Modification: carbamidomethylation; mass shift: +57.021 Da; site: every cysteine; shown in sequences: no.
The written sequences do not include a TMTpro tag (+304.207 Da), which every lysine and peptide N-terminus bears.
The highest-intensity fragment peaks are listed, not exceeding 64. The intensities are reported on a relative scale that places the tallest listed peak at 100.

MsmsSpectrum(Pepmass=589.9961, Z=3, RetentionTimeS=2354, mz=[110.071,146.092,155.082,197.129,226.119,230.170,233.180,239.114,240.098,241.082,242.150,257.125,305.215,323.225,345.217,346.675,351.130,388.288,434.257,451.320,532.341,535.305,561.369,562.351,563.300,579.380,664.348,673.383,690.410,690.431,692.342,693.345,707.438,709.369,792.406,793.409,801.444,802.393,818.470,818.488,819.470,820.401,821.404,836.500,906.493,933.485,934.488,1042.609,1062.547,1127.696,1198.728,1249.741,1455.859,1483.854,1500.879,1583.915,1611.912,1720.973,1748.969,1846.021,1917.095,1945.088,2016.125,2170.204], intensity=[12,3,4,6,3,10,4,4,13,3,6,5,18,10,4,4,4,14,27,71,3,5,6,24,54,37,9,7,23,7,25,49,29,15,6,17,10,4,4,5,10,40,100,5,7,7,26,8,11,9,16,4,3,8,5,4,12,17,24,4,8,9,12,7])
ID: EEEQLQQQK
Reliability: confident
Mods: only the fixed ones | Mass error: +0.3 ppm | Share of listed intensity explained: 42% | Bond coverage: 8 of 8 | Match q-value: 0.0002 | Protein's organism: Rattus norvegicus | Observed mass: 1766.966 Da
Annotated peaks:
whole tag: 305.22
b1: 434.26
y1: 451.32
a2: 535.31
y2-H2O: 561.37
y2-NH3: 562.35
b2: 563.30
y2: 579.38
a3: 664.35
y3-NH3: 690.41
b3: 692.34
y3: 707.44
a4: 792.41
b4-H2O: 802.39
y4-NH3: 818.47
b4: 820.40
b5: 933.49

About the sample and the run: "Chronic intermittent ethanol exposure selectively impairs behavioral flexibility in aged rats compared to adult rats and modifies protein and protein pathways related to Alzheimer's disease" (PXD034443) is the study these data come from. The sample derives from Rattus norvegicus. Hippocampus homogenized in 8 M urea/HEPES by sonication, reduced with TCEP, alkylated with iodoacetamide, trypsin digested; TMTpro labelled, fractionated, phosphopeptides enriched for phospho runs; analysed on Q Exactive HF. Recorded for this sample: material: hippocampus; time: young adult (8 weeks old at start); tmt mix: ethanol gavage and water gavage rats; fraction: 11. Cleaved with trypsin. Mass spectrometer: Q Exactive HF.